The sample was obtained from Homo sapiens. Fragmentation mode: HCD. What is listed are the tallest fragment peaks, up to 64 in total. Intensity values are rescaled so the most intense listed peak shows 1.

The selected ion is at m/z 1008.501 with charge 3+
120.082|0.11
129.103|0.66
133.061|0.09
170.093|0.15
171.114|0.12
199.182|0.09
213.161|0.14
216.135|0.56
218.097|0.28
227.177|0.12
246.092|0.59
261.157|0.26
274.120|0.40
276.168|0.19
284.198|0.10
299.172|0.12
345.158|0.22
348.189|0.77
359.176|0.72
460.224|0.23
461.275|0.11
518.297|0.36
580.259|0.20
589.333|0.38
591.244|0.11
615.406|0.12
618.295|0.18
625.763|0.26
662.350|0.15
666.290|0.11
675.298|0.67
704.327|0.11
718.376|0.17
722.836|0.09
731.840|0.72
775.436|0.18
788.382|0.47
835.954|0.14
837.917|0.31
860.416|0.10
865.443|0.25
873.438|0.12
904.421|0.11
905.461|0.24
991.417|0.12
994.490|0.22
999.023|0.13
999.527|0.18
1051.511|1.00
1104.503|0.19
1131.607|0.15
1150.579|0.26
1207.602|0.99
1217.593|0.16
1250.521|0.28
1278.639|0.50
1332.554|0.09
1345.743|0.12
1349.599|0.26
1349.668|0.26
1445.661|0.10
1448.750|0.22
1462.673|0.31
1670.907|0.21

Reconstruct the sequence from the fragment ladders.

The precursor at m/z 1008.501, charge 3+, has a neutral mass of 3022.481 Da.

y ions, from the C-terminus, starting at water plus a proton (19.018):
y1 133.061: +114.043 = N
y2 261.157: +128.096 = K
y3 348.189: +87.032 = S
y4 461.275: +113.086 = L/I
y5 518.297: +57.022 = G
y6 589.333: +71.036 = A
y7 718.376: +129.043 = E
y8 865.443: +147.067 = F
y9 994.490: +129.047 = E
y10 1051.511: +57.021 = G
y11 1150.579: +99.068 = V
y12 1207.602: +57.023 = G
y13 1278.639: +71.037 = A
y14 1349.668: +71.029 = A
y15 1448.750: +99.082 = V
Mass difference, last y ion to MH+: 1574.74 = residues left unassigned

b ions, from the N-terminus, starting at a proton (1.007):
b2 246.092: +245.085 = perhaps M + N (order unknown)
b3 359.176: +113.084 = L/I
b4 460.224: +101.048 = T
b6 618.295: +158.071 = perhaps A + S, or G + T (order unknown)
b(n) 904.421: +286.126 = residues left unassigned
b(n) 1250.521: +346.100 = perhaps C(+57.02) + W (order unknown)
b(n) 1349.599: +99.078 = V
b(n) 1462.673: +113.074 = L/I

The complement of y 1448.750 lies 113.07 from b 1462.673: L/I

Reading, N- to C-terminus: [245.085]LT[158.071][286.126][346.100]VLLVAAGVGEFEAGLSKN (unresolved stretches are given as masses). L = Leu or Ile.

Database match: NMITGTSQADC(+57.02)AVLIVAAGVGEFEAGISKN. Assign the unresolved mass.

245.085 Da is NM, whose residues add up to 245.083.
158.071 Da is GT, whose residues add up to 158.069.
286.126 Da is SQA, whose residues add up to 286.128.
346.100 Da is DC(+57.02)A, whose residues add up to 346.095.
The whole peptide comes to 3022.474 Da, against 3022.481 measured.

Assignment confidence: firm, 99%
Interpreted peaks:
mz,ion
120.082,imm F
133.061,y1
171.114,internal-AV
199.182,internal-LI-CO
213.161,internal-VL
216.135,internal-SK
218.097,a2
227.177,internal-LI
246.092,b2
261.157,y2
284.198,internal-AVL
299.172,internal-VAAG
348.189,y3
359.176,b3
460.224,b4
461.275,y4
518.297,y5
589.333,y6
618.295,b6
718.376,y7
865.443,y8
904.421,b9
994.490,y9
1051.511,y10
1150.579,y11
1207.602,y12
1250.521,b12
1278.639,y13
1332.554,b13-NH3
1349.599,b13
1349.668,y14
1448.750,y15
1462.673,b14